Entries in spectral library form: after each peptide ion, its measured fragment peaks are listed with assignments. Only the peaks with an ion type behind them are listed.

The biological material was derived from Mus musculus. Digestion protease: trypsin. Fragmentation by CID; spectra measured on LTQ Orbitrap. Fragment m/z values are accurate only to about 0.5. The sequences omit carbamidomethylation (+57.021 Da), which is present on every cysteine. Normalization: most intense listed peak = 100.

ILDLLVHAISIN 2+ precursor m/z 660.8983
- 246.2 2 y2
- 333.2 17 y3
- 342.3 3 b3
- 446.4 3 y4
- 455.5 2 b4
- 529.4 25 b10-H2O^2
- 538.4 13 b10^2
- 586.0 66 b11-H2O^2
- 604.4 3 y11^2
- 636.4 5 y6-H2O
- 649.5 6 b6-H2O
- 753.6 7 y7
- 754.5 3 y7 13C
- 988.7 100 b9
- 989.7 29 b9 13C
- 1057.8 24 b10-H2O
- 1058.7 11 b10-H2O 13C
- 1075.7 19 b10
- 1076.8 6 b10 13C
- 1094.7 2 y10
- 1170.8 12 b11-H2O
- 1171.8 7 b11-H2O 13C
- 1188.7 16 b11
- 1189.9 5 b11 13C
Confidence: 99%